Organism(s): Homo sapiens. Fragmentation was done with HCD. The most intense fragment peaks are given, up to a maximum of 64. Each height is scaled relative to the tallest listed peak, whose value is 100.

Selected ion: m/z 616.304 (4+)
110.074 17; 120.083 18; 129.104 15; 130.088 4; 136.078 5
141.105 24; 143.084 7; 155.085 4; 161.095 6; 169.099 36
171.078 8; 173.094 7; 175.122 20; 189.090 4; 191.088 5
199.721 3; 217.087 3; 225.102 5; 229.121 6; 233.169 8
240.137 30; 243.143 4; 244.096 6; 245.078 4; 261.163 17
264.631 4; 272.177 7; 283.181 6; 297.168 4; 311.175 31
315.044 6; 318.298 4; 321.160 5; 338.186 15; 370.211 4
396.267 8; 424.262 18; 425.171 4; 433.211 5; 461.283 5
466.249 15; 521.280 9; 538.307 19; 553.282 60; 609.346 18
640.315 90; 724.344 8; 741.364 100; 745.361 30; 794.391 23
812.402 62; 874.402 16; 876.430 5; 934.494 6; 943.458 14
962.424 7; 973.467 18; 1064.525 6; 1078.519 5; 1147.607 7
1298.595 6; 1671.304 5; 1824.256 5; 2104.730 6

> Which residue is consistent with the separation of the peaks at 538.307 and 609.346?
A difference of 71.039 is observed; it matches alanine (A), residue mass 71.037.

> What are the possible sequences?
* PAAALNAAGSVHSPSTSMATSSQYR 0.99

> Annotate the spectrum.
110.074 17 Imm-H; 120.083 18 unassigned; 129.104 15 unassigned; 130.088 4 unassigned; 136.078 5 Imm-Y
141.105 24 a2; 143.084 7 internal-AA; 155.085 4 internal-AT-H2O; 161.095 6 internal-ST-CO; 169.099 36 b2
171.078 8 internal-ST-H2O; 173.094 7 internal-AT; 175.122 20 y1; 189.090 4 internal-ST; 191.088 5 unassigned
199.721 3 unassigned; 217.087 3 unassigned; 225.102 5 internal-HS; 229.121 6 unassigned; 233.169 8 unassigned
240.137 30 b3; 243.143 4 unassigned; 244.096 6 unassigned; 245.078 4 unassigned; 261.163 17 unassigned
264.631 4 unassigned; 272.177 7 unassigned; 283.181 6 a4; 297.168 4 unassigned; 311.175 31 b4
315.044 6 unassigned; 318.298 4 unassigned; 321.160 5 y2-NH3; 338.186 15 y2; 370.211 4 internal-AALN
396.267 8 a5; 424.262 18 b5; 425.171 4 unassigned; 433.211 5 unassigned; 461.283 5 unassigned
466.249 15 y3; 521.280 9 b6-NH3; 538.307 19 b6; 553.282 60 y4; 609.346 18 b7
640.315 90 y5; 724.344 8 y6-NH3; 741.364 100 y6; 745.361 30 unassigned; 794.391 23 y7-H2O
812.402 62 y7; 874.402 16 unassigned; 876.430 5 unassigned; 934.494 6 unassigned; 943.458 14 unassigned
962.424 7 unassigned; 973.467 18 unassigned; 1064.525 6 unassigned; 1078.519 5 unassigned; 1147.607 7 b13
1298.595 6 y12-NH3; 1671.304 5 unassigned; 1824.256 5 unassigned; 2104.730 6 unassigned